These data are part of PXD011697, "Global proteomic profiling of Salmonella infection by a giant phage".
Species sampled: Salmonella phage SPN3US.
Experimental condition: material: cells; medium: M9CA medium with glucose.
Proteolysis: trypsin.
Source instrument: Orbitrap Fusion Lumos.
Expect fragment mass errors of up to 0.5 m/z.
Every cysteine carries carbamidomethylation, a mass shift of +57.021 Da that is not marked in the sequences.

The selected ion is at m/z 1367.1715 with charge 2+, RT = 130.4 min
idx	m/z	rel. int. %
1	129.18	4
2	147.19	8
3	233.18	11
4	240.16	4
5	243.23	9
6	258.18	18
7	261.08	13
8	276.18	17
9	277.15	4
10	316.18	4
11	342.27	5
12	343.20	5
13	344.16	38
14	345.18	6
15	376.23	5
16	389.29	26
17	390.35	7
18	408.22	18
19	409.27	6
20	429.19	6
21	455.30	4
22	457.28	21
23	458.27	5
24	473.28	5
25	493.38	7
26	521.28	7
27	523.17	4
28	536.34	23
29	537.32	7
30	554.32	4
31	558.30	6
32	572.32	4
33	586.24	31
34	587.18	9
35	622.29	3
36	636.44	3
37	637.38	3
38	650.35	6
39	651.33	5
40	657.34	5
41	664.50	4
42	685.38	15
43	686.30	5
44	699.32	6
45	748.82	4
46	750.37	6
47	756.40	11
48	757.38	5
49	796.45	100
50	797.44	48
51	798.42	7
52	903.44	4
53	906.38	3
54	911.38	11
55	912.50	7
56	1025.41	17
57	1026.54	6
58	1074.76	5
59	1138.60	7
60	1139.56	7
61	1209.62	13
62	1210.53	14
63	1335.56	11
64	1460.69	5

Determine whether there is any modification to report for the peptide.
Yes - oxidation on M8.

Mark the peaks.
147.19 y1 | 276.18 y2 | 389.29 y3 | 536.34 y4 | 699.32 y5 | 796.45 y6 | 911.38 y7 | 1138.60 y9 | 1209.62 y10 | 1074.76 y18++ | 344.16 b3 | 457.28 b4 | 586.24 b5 | 685.38 b6 | 756.40 b7 | 903.44 b8 | 129.18 y1-H2O | 258.18 y2-H2O | 316.18 a3 | 429.19 a4 | 558.30 a5 | 657.34 a6 | 1025.41 y8 or y17++ | 390.35 y3 M+1 | 458.27 b4 M+1 | 537.32 y4 M+1 | 587.18 b5 M+1 | 686.30 b6 M+1 | 757.38 b7 M+1 | 797.44 y6 M+1 | 912.50 y7 M+1

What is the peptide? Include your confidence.
DDLLEVAM(ox)ELEHIALNDPYFIEK
Probability correct: 0.99

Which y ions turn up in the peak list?
y1, y2, y3, y4, y5, y6, y7, y9, y10 and y18.

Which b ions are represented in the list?
b3, b4, b5, b6, b7 and b8.